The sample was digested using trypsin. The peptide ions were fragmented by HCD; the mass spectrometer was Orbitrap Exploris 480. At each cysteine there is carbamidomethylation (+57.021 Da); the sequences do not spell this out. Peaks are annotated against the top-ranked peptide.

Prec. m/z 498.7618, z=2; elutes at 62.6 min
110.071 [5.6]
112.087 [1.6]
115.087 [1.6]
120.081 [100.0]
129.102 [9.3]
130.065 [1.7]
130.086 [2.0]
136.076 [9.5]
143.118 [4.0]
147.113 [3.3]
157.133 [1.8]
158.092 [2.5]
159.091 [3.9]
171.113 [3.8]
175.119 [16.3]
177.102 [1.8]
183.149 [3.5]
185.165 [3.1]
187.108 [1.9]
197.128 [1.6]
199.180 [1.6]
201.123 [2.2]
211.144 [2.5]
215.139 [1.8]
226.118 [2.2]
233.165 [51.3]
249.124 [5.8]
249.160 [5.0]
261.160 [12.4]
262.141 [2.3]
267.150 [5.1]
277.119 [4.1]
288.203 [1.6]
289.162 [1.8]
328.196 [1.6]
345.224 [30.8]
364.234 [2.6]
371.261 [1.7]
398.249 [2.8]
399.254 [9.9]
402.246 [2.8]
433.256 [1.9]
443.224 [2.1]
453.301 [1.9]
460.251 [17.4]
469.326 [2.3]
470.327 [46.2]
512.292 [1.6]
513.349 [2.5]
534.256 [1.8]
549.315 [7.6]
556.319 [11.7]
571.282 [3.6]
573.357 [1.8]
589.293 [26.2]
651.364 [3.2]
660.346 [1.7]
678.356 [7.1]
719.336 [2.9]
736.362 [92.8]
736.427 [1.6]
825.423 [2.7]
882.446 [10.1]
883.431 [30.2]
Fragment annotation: y1 (175.119) | y2 (288.203) | y3 (345.224) | y4 (460.251) | y5 (589.293) | y6 (736.362) | y7 (883.431) | b2 (261.160) | y1-NH3 (158.092) | y3-NH3 (328.196) | y4-NH3 (443.224) | y5-H2O (571.282) | y6-NH3 (719.336) | a2 (233.165) | internal-GL-CO (143.118) | internal-GL (171.113) | internal-FE-CO (249.124) | internal-FE (277.119) | R-NH3 immonium (112.087) | F immonium (120.081)
Peptide candidates:
* LFFEDGLR, confident
Modified residues: none
Calculated mass: 995.5076 Da
Explained intensity: 67%
Cleavages seen: 7 of 7
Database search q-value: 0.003
Neutral mass: 995.509 Da
Residues whose order the peaks leave open: none